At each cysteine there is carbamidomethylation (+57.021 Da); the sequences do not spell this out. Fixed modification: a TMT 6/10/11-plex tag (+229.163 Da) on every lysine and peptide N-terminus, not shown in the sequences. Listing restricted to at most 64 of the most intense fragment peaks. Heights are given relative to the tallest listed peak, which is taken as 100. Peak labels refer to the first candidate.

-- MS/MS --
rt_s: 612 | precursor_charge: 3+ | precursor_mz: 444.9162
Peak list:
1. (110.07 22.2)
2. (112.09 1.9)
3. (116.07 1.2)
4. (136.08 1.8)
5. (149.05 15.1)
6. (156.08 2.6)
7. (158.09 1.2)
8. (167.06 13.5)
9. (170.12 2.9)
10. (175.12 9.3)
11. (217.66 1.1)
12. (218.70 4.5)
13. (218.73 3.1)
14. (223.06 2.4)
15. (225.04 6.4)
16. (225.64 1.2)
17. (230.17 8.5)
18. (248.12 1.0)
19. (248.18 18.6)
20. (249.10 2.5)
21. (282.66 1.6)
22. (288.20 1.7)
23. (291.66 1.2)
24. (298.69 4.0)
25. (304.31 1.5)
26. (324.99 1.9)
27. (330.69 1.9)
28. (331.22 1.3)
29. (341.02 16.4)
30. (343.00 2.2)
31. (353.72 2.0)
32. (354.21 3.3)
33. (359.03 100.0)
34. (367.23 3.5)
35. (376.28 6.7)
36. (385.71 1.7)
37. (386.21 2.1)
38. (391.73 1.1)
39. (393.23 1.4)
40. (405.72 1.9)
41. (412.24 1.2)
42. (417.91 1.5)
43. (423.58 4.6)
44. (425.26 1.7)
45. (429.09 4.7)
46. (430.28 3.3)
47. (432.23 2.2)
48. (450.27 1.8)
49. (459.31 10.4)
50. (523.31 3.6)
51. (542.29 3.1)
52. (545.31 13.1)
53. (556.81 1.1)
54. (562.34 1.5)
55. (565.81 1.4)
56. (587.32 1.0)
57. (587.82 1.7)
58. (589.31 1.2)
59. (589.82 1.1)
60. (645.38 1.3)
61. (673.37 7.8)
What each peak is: [(376.28, "y1"), (523.31, "y2"), (330.69, "y3++"), (331.22, "b1"), (430.28, "b2"), (545.31, "b3"), (673.37, "b4"), (405.72, "b5++"), (459.31, "y2-CH4SO"), (298.69, "y3-CH4SO++"), (386.21, "y4-NH3++"), (645.38, "a4"), (423.58, "prec-CH4SO+++"), (110.07, "imm(H)"), (230.17, "cleaved tag")]
Top hit: TVDQHM(ox)K
Match confidence: 0.99
Calculated monoisotopic mass: 1331.7273 Da
Error: -0.4 ppm
Taxon: Rattus norvegicus
Order not fixed by the main ion series: none

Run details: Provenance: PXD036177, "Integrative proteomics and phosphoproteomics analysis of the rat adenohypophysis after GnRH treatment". Sample species: Rattus norvegicus. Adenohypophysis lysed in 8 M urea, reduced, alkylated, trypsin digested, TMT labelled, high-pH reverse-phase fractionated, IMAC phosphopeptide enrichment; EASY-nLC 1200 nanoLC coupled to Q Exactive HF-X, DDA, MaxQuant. Recorded for this sample: material: adenohypophysis; multiplexed conditions: negative control and GnRH (gonadorelin) treated. The digest was prepared with trypsin. Acquired with HCD fragmentation.